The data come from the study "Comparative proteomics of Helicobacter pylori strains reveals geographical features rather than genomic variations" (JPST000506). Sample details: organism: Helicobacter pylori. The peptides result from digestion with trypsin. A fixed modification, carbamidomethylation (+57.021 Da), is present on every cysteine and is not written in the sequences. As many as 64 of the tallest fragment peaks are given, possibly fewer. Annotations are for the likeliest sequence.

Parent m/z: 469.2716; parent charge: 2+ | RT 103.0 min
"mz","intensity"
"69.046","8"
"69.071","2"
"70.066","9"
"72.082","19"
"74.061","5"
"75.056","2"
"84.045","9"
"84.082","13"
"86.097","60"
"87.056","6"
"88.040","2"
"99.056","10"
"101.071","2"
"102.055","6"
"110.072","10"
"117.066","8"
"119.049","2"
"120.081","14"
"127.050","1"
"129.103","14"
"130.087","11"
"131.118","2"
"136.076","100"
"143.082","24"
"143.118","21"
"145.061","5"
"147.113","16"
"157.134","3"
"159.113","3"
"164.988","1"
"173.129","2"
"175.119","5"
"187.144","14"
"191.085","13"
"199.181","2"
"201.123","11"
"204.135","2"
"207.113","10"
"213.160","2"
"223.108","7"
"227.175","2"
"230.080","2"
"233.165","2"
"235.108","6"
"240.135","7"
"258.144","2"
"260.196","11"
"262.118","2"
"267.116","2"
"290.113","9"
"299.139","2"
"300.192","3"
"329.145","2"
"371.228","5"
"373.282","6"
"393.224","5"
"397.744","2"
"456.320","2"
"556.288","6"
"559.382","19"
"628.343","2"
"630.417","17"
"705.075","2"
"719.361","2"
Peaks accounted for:
147.113 y1 +K
260.196 y2 +L
373.282 y3 +L
559.382 y5 +SV
630.417 y6 +A
145.061 b2 +GS
129.103 y1-H2O
130.087 y1-NH3
127.050 b2-H2O
290.113 b3-H2O
117.066 a2
199.181 internal-LL-CO
207.113 internal-YA-CO
213.160 internal-VL
227.175 internal-LL
235.108 internal-YA
240.135 internal-ASV-H2O
258.144 internal-ASV
300.192 internal-SVL
371.228 internal-ASVL
72.082 V immonium
84.082 K-NH3 immonium
86.097 L/I immonium
136.076 Y immonium
Candidates:
  GSYASVLLK | almost certain, 99%
Mods: none; Chemical formula: C43H72N10O13; Calculated mass: 936.5280 Da; Intensity explained: 61%; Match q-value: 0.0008; Protein: tRNA pseudouridine synthase D (truD, A0AAX0RJ91); Location: 360-368; Observed mass: 936.529 Da; Residues the ladder does not order: G1-S2, S5-V6